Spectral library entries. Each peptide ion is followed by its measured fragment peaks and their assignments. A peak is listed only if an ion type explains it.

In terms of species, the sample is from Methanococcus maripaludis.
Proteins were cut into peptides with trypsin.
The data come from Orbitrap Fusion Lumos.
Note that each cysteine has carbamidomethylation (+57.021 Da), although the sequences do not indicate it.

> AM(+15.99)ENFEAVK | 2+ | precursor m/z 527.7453
84.043[6] E-18 immonium
84.080[12] K-17 immonium
120.080[8] F immonium
129.101[24] y1-18
130.085[27] y1-17
147.111[57] y1
155.080[31] b2-64
219.078[34] b2
246.179[22] y2
284.122[11] b3-64
317.216[28] y3
348.154[10] int FEA
373.148[7] int ENF-18
391.159[11] int ENF
398.167[5] b4-64
446.259[15] y4
460.227[20] y8-64^2+
462.194[10] int NFEA
492.225[16] y8^2+
495.746[56] parent-64^2+
520.202[6] int ENFE
545.233[6] b5-64
593.327[25] y5
674.276[8] b6-64
707.369[35] y6
745.312[13] b7-64
818.400[14] y7-18
836.410[100] y7
844.382[5] b8-64
How sure: 99%